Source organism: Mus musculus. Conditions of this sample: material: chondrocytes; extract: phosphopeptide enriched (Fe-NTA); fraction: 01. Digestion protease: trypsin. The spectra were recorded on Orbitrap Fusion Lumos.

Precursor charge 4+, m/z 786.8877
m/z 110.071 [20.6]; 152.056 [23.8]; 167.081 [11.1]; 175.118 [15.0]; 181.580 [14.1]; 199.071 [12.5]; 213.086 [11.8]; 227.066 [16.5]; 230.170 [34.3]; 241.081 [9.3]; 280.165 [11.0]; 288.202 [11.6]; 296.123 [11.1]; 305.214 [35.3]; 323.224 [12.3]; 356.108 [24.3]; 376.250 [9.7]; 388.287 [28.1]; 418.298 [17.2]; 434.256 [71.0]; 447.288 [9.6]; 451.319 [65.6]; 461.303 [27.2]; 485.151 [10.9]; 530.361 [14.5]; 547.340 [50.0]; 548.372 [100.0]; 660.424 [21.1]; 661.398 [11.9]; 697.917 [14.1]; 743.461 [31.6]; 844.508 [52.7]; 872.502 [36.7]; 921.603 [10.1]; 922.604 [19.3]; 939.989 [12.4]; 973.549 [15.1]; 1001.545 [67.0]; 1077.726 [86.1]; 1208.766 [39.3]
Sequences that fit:
#1 [TMTpro]-EIIT[Phospho]EEPS[Phospho]EEEADMPK[TMTpro]PK[TMTpro] (confidence 0.99)
Mods: a TMTpro tag on the N-terminus, phosphorylation on T4, phosphorylation on S8, a TMTpro tag on K16 and a TMTpro tag on K18
Chemical formula: C112[13C]21H219N23[15N]6O50P2S
Calculated mass: 3143.5208 Da
Share of listed intensity explained: 59%
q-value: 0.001
Organism: Mus musculus
Peaks accounted for: 548.372 = y2, 1077.726 = y4, 434.256 = b1, 1001.545 = b6-H3PO4, 451.319 = y1, 547.340 = b2, 1208.766 = y5, 872.502 = b5-H3PO4, 305.214 = whole tag, 743.461 = b4-H3PO4, 660.424 = b3, 530.361 = y2-H2O, 697.917 = y7^2, 661.398 = internal-MPK[TMTpro]